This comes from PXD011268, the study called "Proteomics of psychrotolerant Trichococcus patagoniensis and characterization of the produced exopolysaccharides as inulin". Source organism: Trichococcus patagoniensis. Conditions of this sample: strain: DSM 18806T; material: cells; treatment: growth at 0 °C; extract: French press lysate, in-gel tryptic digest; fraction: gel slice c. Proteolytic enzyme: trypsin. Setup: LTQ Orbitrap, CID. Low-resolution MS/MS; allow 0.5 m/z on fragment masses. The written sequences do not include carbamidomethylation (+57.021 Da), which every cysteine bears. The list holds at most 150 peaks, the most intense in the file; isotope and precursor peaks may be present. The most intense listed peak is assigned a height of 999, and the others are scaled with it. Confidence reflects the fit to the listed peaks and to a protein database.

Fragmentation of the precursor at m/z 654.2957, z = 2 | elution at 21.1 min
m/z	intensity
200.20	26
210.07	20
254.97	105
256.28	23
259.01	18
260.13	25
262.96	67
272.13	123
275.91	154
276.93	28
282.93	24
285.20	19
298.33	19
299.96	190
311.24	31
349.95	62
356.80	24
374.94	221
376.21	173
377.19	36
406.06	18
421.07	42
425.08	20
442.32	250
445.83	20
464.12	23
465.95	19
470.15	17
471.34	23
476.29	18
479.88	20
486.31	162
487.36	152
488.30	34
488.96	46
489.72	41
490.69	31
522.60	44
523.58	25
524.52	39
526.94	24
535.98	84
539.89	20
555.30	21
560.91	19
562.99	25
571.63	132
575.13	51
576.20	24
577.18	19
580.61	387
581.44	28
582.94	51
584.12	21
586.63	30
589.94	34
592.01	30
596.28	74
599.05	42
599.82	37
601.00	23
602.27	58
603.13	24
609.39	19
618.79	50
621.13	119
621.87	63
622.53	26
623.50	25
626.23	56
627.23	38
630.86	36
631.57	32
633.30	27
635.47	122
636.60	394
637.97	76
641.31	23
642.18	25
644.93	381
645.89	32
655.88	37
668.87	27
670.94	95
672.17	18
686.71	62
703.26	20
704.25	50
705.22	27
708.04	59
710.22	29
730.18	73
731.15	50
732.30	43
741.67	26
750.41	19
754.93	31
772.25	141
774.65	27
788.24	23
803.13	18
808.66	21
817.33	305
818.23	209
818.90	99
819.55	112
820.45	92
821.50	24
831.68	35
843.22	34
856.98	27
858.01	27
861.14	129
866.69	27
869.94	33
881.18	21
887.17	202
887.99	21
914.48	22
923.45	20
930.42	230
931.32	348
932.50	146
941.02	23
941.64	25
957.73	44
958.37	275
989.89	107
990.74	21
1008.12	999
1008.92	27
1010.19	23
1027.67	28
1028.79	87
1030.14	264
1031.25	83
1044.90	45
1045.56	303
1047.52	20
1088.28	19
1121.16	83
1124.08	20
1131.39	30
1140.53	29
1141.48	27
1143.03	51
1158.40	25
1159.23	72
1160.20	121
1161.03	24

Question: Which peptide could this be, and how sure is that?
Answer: WLGDKATDASDE
Estimated confidence: very high
Runners-up: none close

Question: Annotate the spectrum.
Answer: y2 262.96 | y3 349.95 | y4 421.07 | y5 535.98 | y7 708.04 | y10 1008.12 | y11 1121.16 | b2 299.96 | b7 772.25 | b8 887.17 | b9 958.37 | b10 1045.56 | b11 1160.20 | b11++ 580.61 | a2 272.13 | p-H2O++ 644.93 | b8 13C 887.99 | b11 13C 1161.03

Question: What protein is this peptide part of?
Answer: GTPase HflX (hflX, A0A2T5IKH8), residues 408 to 419.

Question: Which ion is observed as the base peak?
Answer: Identity of m/z 1008.12: y10 - the last 10 residues (GDKATDASDE), charge 1+.